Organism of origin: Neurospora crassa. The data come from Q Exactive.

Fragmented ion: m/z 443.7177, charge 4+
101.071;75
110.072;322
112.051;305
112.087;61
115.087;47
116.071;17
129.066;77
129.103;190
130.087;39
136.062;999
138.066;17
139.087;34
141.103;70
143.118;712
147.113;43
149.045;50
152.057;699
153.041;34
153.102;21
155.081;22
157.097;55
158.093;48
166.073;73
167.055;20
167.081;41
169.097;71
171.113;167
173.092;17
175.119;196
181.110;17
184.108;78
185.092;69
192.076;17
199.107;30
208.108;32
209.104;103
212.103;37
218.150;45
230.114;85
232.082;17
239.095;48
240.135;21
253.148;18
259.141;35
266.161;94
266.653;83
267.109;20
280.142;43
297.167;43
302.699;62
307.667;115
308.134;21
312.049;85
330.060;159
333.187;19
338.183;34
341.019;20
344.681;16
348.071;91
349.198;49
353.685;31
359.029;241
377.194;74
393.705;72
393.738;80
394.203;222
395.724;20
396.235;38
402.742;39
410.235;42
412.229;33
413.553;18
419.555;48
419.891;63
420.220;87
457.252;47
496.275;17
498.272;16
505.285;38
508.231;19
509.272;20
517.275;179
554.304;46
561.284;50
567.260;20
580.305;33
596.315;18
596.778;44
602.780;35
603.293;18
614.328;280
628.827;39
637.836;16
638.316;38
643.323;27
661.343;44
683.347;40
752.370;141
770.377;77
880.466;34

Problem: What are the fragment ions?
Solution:
m/z 175.119: y1
m/z 333.187: y3
m/z 420.220: y4
m/z 517.275: y5
m/z 259.141: y5^2
m/z 614.328: y6
m/z 307.667: y6^2
m/z 567.260: y10^2
m/z 602.780: y11^2
m/z 171.113: b2
m/z 496.275: b11^2
m/z 158.093: y1-NH3
m/z 596.315: y6-H2O
m/z 683.347: y7-H3PO4
m/z 770.377: y8-H3PO4
m/z 637.836: y13-H3PO4^2
m/z 153.102: b2-H2O
m/z 143.118: a2
m/z 212.103: int GAT-H2O
m/z 230.114: int GAT
m/z 240.135: int PAA
m/z 280.142: int AAH
m/z 377.194: int PAAH
m/z 505.285: int PAAHK
m/z 110.072: immonium H
m/z 112.087: immonium R-NH3

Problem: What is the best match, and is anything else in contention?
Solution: AVGATPAAHKSS[Phospho]PPSASR, 90%; AVGATPAAHKS[Phospho]SPPSASR, 5%
The fragments leave the site open.

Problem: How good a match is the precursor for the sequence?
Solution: +0.2 ppm, based on a calculated m/z of 443.7176.

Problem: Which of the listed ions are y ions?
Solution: y1, y3, y4, y5, y6, y10 and y11.

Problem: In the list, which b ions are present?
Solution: b2 and b11.

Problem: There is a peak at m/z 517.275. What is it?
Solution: Ion y5 is the peak at m/z 517.275: the last 5 residues (PSASR), charge 1+.